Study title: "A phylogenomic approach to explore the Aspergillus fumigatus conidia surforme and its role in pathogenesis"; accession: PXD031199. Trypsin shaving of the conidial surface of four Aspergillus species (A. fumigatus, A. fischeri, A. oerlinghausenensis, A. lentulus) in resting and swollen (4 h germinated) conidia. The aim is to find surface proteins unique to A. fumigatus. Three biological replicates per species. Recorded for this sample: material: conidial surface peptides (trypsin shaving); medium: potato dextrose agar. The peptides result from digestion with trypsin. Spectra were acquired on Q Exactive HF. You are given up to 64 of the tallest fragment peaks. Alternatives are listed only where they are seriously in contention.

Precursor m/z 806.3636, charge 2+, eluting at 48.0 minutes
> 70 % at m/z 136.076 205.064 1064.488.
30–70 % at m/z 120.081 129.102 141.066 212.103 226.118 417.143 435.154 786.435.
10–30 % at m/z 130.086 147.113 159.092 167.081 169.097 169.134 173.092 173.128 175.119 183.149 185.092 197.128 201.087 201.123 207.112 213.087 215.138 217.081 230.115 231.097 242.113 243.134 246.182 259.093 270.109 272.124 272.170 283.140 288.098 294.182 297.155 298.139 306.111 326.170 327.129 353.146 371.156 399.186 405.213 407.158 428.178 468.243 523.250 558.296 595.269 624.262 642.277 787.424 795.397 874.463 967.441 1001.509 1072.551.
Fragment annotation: y1 = 147.11, y2 = 294.18, y5 = 595.27, y9 = 967.44, y10 = 1064.49, b2 = 205.06, b3 = 306.11, b4 = 435.15, y1-H2O = 129.10, y1-NH3 = 130.09, y3-H2O = 405.21, b2-CH4SO = 141.07, b3-CH4SO = 242.11, b3-H2O = 288.10, b4-CH4SO = 371.16, b4-H2O = 417.14, a4 = 407.16, int. PGD = 270.11, imm F = 120.08
Putative peptide: M[+15.9949]GTEIPGDSLGDEFK, probability 99%
Formula: C68H106N16O27S | Explained intensity: 42% | Bond coverage: 8 of 14